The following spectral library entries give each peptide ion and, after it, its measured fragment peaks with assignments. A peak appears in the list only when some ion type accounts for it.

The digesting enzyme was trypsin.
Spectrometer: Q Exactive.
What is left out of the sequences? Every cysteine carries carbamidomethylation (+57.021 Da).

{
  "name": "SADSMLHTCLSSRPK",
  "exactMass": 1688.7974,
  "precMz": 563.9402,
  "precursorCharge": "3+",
  "productMz": [129.1025,130.0864,131.0818,141.0659,147.1127,159.0768,203.0668,239.1135,244.1661,251.1508,256.0936,274.1035,316.0965,334.1073,487.3001,574.3311,687.4148,699.8571,830.4172,847.4481,931.4710,948.4933,1067.5417,1085.5529,1180.6277,1198.6387,1416.7068,1513.7280,1531.7319],
  "intensity": [14,6,83,4,7,31,5,6,5,8,3,6,14,8,6,23,14,6,4,45,15,97,45,100,9,15,26,24,55],
  "annotation": ["y1-H2O","y1-NH3","a2","b2-H2O","y1","b2","int DS","int HT","y2","int LH","b3-H2O","b3","int DSM-H2O","int DSM","y4","y5","y6","y12-H2O²⁺","y7-NH3","y7","y8-NH3","y8","y9-H2O","y9","y10-H2O","y10","y12","y13-H2O","y13"]
}
Reliability: very strong, 99%

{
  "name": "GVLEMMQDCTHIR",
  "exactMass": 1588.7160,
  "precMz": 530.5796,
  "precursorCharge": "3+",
  "productMz": [110.0709,129.1024,157.0972,175.1190,215.1390,233.0958,235.0937,243.0802,243.1342,244.0933,260.1066,261.0903,263.0892,270.1811,288.2033,374.1749,375.1332,391.1479,425.2620,456.2118,526.3107,669.3149,686.3411,784.3441,801.3665,911.4149,912.4025,929.4265,1043.4390,1060.4669,1191.5093,1302.5396,1320.5586],
  "intensity": [5,67,20,23,26,10,11,2,35,3,7,9,4,7,16,6,3,3,18,10,19,3,56,4,95,6,69,100,6,77,29,3,3],
  "annotation": ["imm(H)","a2","b2","y1","int LE-CO","int EM-CO","int MM-CO","int EM-H2O","int LE","int QD","int MQ","int EM","int MM","b3","y2","int LEM","int MQD","int MMQ","y3","y7-H2O²⁺","y4","y5-NH3","y5","y6-NH3","y6","y7-H2O","y7-NH3","y7","y8-NH3","y8","y9","b11","y10"]
}
Reliability: very strong, 99%

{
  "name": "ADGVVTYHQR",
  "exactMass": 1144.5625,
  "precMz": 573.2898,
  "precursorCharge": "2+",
  "productMz": [110.0718,129.1024,136.0759,157.0973,159.0770,171.1494,175.1190,187.0715,199.1445,201.1236,244.0932,266.1249,272.1245,286.1515,301.1301,303.1781,315.1664,325.1510,343.1611,402.1772,423.2098,440.2361,586.2717,603.3005,687.3236,704.3477,786.3846,803.4161,959.5078],
  "intensity": [10,26,6,4,5,3,13,15,5,6,32,3,7,3,3,9,17,3,8,4,7,20,3,27,3,92,8,100,13],
  "annotation": ["imm(H)","int GV-CO","imm(Y)","int GV","a2","int VV-CO","y1","b2","int VV","int VT","b3","int HQ","int DGV","y2-NH3","int YH","y2","a4","b4-H2O","b4","int TYH","y3-NH3","y3","y4-NH3","y4","y5-NH3","y5","y6-NH3","y6","y8"]
}
Reliability: very strong, 99%

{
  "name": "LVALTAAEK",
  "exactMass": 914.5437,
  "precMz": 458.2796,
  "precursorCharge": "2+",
  "productMz": [72.0815,74.0605,84.0452,84.0812,86.0971,102.0555,129.1024,130.0865,143.1180,147.1129,157.1335,171.1133,173.0923,185.1286,185.1650,201.0872,213.1597,244.1293,258.1447,268.1657,276.1552,284.1970,286.1761,347.1928,357.2127,373.1730,418.2300,519.2775,632.3625,685.3843,703.3983,802.4652],
  "intensity": [28,2,2,6,100,3,7,3,2,8,4,4,4,4,68,2,22,5,8,5,7,5,5,13,6,3,12,17,12,3,56,5],
  "annotation": ["imm(V)","imm(T)","imm(E-H2O)","imm(K-NH3)","imm(L/I)","imm(E)","y1-H2O","y1-NH3","int VA-CO","y1","int AL-CO","int VA","int TA","int AL","a2","int AE","b2","int TAA","y2-H2O","int ALT-H2O","y2","b3","int ALT","y3","int ALTA","int TAAE","y4","y5","y6","y7-H2O","y7","y8"]
}
Reliability: very strong, 99%

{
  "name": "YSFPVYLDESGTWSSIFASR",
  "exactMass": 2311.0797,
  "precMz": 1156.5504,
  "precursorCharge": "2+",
  "productMz": [169.1334,175.1195,197.1287,223.1077,233.0928,245.1283,251.1031,262.1519,314.1514,332.1628,333.1885,344.1968,360.1919,380.1625,392.1839,473.2778,480.2576,576.2844,588.3049,593.3453,680.3766,717.3491,767.4088,949.4631,953.4910,1054.5320,1111.5593,1180.5752,1198.5837,1309.6157,1327.6299,1424.6467,1442.6547,1555.7441,1718.8047,1817.8665],
  "intensity": [16,5,14,2,3,4,4,2,3,2,4,4,21,7,2,2,17,4,7,5,9,2,14,3,16,6,33,3,58,4,63,4,96,79,100,17],
  "annotation": ["int PV-CO","y1","int PV","a2","b2-H2O","y2-NH3","b2","y2","int SFP-H2O","int SFP","y3","int FPV","int PVY","b3-H2O","int YLD","int PVYL","y4","b5-H2O","int PVYLD","y5","y6","int PVYLDE","y7","y17-NH3²⁺","y8","y9","y10","y11-H2O","y11","y12-H2O","y12","y13-H2O","y13","y14","y15","y16"]
}
Reliability: very strong, 99%